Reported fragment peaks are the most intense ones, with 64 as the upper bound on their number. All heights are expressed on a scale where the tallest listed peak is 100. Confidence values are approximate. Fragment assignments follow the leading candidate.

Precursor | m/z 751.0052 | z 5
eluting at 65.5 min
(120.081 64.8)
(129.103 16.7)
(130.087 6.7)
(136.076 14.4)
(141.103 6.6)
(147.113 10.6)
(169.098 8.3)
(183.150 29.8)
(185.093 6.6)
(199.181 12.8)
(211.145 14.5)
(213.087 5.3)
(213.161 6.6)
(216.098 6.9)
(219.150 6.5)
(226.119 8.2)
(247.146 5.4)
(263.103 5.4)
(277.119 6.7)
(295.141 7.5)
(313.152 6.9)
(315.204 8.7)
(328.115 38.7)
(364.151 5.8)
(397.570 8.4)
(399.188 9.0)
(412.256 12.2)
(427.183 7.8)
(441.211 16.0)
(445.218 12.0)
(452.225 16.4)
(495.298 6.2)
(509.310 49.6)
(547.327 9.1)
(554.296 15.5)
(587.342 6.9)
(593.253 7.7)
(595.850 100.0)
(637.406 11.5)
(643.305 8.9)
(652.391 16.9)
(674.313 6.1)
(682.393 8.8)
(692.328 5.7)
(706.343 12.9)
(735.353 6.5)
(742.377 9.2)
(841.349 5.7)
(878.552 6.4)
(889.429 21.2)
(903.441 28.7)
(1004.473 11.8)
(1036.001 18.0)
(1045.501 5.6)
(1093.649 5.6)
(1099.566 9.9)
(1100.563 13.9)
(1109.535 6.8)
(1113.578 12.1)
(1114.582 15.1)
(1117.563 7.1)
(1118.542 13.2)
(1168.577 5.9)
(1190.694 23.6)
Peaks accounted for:
y1: 147.113
y3: 315.204
y4: 412.256
y5: 509.310
y6: 637.406
y8: 878.552
y10: 1093.649
y10++: 547.327
y11: 1190.694
y11++: 595.850
y11+++: 397.570
y12++: 652.391
b6: 643.305
b7: 742.377
b9: 1004.473
b10: 1117.563
b20++: 1118.542
y1-H2O: 129.103
y1-NH3: 130.087
y9-NH3++: 495.298
y11-NH3++: 587.342
b2-NH3: 169.098
b6-H2O++: 313.152
b19-H2O++: 1036.001
b20-H2O++: 1109.535
int(IP-CO): 183.150
int(PS): 185.093
int(IP): 211.145
int(VL): 213.161
int(SQ): 216.098
int(VF-CO): 219.150
int(VF): 247.146
int(FD): 263.103
int(PSQQ): 441.211
int(PSQQI): 554.296
int(PSQQIK): 682.393
Imm-F: 120.081
What it could be:
- GKDVNEVFDLLSDM[Oxidation]HGTLTFVLIPSQQIKPPPAK: 90%
Formula: C170H272N42O51S; Matched intensity: 65%; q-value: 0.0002; Protein's organism: Homo sapiens; Observed mass: 3749.990 Da; Order not shown by the fragments: G1-E6, F8-D9, L11-F20, V21-L22, S25-Q26, Q27-I28, P32-A33

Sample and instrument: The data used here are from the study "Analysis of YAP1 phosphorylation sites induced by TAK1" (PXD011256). Sample origin: Homo sapiens. Experimental condition: strain: HEK293T; material: cells; genotype: Flag-YAP with HA-TAK1 kinase-dead overexpression; extract: anti-Flag immunoprecipitate (YAP). The digest was prepared with trypsin. The fragmentation method was HCD, and the measurements were made on LTQ Orbitrap Elite.